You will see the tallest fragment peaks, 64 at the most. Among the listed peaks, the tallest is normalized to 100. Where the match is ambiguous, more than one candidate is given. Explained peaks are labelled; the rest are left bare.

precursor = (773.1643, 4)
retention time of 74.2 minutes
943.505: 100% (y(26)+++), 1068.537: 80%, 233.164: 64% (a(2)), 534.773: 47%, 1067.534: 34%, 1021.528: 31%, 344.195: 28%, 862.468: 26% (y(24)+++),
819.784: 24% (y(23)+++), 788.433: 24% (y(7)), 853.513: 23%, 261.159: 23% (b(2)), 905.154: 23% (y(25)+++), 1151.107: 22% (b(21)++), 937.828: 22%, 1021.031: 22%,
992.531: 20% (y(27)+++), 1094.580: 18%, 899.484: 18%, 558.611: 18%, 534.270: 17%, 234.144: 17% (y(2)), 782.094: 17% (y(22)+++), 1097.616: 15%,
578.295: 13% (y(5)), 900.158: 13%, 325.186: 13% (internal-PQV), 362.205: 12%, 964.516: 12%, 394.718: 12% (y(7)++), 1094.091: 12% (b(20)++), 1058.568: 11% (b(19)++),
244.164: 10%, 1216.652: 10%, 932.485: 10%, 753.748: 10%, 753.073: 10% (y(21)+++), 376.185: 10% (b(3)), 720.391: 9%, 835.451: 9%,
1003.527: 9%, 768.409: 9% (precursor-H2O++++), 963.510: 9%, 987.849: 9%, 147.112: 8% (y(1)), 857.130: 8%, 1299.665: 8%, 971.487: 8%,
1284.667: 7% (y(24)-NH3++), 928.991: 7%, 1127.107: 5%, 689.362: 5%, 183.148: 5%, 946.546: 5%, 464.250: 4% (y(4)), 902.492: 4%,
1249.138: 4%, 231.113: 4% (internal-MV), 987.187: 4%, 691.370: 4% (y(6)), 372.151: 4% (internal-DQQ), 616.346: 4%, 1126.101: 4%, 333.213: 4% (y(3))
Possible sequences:
1. LFDQQLSPGLRPRPQVPGEANPINMVSK as its M+1 isotope | probable, 90%
PTMs: none
Molecular formula: C136H222N40O40S
Intensity explained: 46%
Bonds covered: 16 of 27
Taxon: Homo sapiens
Neutral mass: 3088.628 Da (M+1 peak)
Order not fixed by the main ion series: P8-E19

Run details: The sample under study is from Homo sapiens. Sample details: strain: NB4; material: cells; medium: RPMI-1640; method: label-free nanoLC-MS/MS, Q Exactive, Top10 HCD. Proteolysis was carried out with trypsin. Ions fragmented via HCD.